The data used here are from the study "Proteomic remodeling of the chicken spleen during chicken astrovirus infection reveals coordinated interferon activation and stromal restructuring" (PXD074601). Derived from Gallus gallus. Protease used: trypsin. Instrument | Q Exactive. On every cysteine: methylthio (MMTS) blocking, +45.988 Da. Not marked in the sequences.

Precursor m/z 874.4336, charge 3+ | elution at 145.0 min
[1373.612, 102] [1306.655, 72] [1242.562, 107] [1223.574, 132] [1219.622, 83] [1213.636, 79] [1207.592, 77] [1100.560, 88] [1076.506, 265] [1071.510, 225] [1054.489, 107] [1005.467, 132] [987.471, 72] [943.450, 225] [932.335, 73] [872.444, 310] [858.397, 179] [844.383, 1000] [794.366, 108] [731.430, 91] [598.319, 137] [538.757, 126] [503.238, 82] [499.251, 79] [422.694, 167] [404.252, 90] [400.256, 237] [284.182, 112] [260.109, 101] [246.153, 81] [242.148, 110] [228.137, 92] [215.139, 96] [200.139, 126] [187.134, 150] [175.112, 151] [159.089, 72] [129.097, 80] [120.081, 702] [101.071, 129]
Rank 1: TLPPQATEYAFAFIQVPQDEEAR - probable
Formula: C119H177N29O38
Monoisotopic mass: 2620.2809 Da
Explained intensity: 47%
Cleavages seen: 5 of 22
Species: Gallus gallus
Observed mass: 2620.279 Da
Order taken from the database: T1-L2, P3-I14, P17-E21, A22-R23
Peak annotations: 101.07: imm(Q), 120.08: imm(F), 200.14: internal-QV-CO, 215.14: b2, 228.14: internal-QV, 242.15: internal-IQ, 246.15: y2, 422.69: y7²⁺, 844.38: y7, 943.45: y8, 1054.49: y9-NH3, 1071.51: y9